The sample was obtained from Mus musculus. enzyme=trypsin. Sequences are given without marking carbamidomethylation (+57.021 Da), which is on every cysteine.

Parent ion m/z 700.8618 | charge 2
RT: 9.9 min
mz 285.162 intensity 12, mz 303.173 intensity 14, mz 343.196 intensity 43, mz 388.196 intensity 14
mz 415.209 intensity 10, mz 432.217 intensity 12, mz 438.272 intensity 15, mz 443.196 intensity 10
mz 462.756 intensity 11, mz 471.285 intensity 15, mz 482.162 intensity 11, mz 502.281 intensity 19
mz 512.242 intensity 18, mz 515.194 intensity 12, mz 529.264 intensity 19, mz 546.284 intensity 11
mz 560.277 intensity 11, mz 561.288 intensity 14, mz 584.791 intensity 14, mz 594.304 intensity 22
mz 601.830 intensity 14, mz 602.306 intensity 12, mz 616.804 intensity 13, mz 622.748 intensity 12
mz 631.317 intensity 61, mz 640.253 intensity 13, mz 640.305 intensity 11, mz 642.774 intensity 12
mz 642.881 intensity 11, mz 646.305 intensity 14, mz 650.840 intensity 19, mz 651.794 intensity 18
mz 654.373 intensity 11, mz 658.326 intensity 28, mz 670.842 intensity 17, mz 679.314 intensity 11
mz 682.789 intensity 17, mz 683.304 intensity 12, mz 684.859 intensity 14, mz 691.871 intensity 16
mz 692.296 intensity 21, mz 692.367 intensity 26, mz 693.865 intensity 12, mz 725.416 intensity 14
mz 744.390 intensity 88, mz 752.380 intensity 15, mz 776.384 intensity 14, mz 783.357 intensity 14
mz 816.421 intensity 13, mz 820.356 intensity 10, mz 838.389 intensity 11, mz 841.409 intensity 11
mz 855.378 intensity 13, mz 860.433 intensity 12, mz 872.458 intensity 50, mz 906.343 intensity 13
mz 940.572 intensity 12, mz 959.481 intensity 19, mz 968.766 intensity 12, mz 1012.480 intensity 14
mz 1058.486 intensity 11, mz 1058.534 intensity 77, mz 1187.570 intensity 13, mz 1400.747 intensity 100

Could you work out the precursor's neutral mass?
Neutral mass = 2 × (m/z − 1.00728) = 1399.709 Da.

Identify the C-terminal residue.
Arginine, written R.

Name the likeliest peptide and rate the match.
1) TLQWQLAQEQR, near certain, 99%

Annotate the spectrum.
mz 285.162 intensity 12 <?>, mz 303.173 intensity 14 <y(2)>, mz 343.196 intensity 43 <b(3)>, mz 388.196 intensity 14 <?>
mz 415.209 intensity 10 <?>, mz 432.217 intensity 12 <y(3)>, mz 438.272 intensity 15 <?>, mz 443.196 intensity 10 <?>
mz 462.756 intensity 11 <?>, mz 471.285 intensity 15 <?>, mz 482.162 intensity 11 <?>, mz 502.281 intensity 19 <?>
mz 512.242 intensity 18 <b(4)-NH3>, mz 515.194 intensity 12 <?>, mz 529.264 intensity 19 <?>, mz 546.284 intensity 11 <?>
mz 560.277 intensity 11 <y(4)>, mz 561.288 intensity 14 <?>, mz 584.791 intensity 14 <y(9)-H2O++>, mz 594.304 intensity 22 <?>
mz 601.830 intensity 14 <?>, mz 602.306 intensity 12 <?>, mz 616.804 intensity 13 <?>, mz 622.748 intensity 12 <?>
mz 631.317 intensity 61 <y(5)>, mz 640.253 intensity 13 <?>, mz 640.305 intensity 11 <b(5)-NH3>, mz 642.774 intensity 12 <?>
mz 642.881 intensity 11 <?>, mz 646.305 intensity 14 <?>, mz 650.840 intensity 19 <?>, mz 651.794 intensity 18 <?>
mz 654.373 intensity 11 <?>, mz 658.326 intensity 28 <?>, mz 670.842 intensity 17 <?>, mz 679.314 intensity 11 <?>
mz 682.789 intensity 17 <?>, mz 683.304 intensity 12 <?>, mz 684.859 intensity 14 <?>, mz 691.871 intensity 16 <p-H2O++>
mz 692.296 intensity 21 <?>, mz 692.367 intensity 26 <p-H2O++ isotope>, mz 693.865 intensity 12 <?>, mz 725.416 intensity 14 <?>
mz 744.390 intensity 88 <y(6)>, mz 752.380 intensity 15 <?>, mz 776.384 intensity 14 <?>, mz 783.357 intensity 14 <?>
mz 816.421 intensity 13 <?>, mz 820.356 intensity 10 <?>, mz 838.389 intensity 11 <?>, mz 841.409 intensity 11 <?>
mz 855.378 intensity 13 <?>, mz 860.433 intensity 12 <?>, mz 872.458 intensity 50 <y(7)>, mz 906.343 intensity 13 <?>
mz 940.572 intensity 12 <?>, mz 959.481 intensity 19 <?>, mz 968.766 intensity 12 <?>, mz 1012.480 intensity 14 <?>
mz 1058.486 intensity 11 <?>, mz 1058.534 intensity 77 <y(8)>, mz 1187.570 intensity 13 <?>, mz 1400.747 intensity 100 <?>